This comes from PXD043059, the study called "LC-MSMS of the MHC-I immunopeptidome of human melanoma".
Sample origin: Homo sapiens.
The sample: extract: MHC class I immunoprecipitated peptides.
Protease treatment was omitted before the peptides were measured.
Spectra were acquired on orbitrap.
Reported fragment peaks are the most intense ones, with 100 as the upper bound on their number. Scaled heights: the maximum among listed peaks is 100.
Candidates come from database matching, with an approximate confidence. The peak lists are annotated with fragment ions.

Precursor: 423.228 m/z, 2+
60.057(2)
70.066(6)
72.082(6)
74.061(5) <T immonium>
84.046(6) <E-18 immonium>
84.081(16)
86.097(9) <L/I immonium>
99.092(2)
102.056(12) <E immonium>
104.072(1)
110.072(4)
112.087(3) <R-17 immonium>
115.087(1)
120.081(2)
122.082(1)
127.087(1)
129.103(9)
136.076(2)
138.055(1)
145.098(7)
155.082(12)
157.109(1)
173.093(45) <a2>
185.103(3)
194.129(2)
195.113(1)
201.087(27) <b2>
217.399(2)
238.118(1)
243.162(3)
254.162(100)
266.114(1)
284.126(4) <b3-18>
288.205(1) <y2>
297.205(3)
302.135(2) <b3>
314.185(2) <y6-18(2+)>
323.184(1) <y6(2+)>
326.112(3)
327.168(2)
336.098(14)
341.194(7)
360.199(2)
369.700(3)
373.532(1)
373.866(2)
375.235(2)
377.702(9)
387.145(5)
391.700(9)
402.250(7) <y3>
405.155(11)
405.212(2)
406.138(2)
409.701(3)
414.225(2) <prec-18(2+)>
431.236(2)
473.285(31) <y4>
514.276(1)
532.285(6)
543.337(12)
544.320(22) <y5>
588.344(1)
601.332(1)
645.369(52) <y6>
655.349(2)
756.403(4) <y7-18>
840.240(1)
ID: AETAANRI
Conf.: 0.99
PTMs: none
Molecular formula: C34H60N12O13
Intensity explained: 44%
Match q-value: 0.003
Measured neutral mass: 844.441 Da